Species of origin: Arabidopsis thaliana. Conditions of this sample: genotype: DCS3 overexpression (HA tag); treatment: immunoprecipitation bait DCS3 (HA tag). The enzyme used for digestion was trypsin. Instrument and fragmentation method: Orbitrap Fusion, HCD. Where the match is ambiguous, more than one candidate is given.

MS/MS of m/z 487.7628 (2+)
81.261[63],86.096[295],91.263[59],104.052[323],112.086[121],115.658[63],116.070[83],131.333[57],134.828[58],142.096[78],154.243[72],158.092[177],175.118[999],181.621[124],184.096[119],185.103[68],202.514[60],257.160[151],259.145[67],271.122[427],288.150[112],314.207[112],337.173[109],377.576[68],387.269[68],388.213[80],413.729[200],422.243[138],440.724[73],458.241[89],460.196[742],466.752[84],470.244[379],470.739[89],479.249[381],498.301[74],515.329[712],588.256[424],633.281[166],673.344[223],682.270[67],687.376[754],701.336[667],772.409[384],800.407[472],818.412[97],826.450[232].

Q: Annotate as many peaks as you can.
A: 175.118 -> y1; 387.269 -> y3; 515.329 -> y4; 687.376 -> y6; 422.243 -> y7++; 288.150 -> b2; 460.196 -> b4; 588.256 -> b5; 701.336 -> b6; 800.407 -> b7; 158.092 -> y1-NH3; 257.160 -> y2-NH3; 498.301 -> y4-NH3; 826.450 -> y7-NH3; 413.729 -> y7-NH3++; 271.122 -> b2-NH3; 673.344 -> a6; 772.409 -> a7; 479.249 -> precursor-NH3++; 86.096 -> L/I immonium; 104.052 -> M immonium; 112.086 -> R-NH3 immonium

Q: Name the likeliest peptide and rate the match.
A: MRGDQLVR (0.99)

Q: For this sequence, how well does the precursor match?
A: The deviation from the calculated m/z of 487.7636 is -1.7 ppm.

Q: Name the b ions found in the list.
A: b2, b4, b5, b6 and b7.

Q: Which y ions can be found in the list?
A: y1, y3, y4, y6 and y7.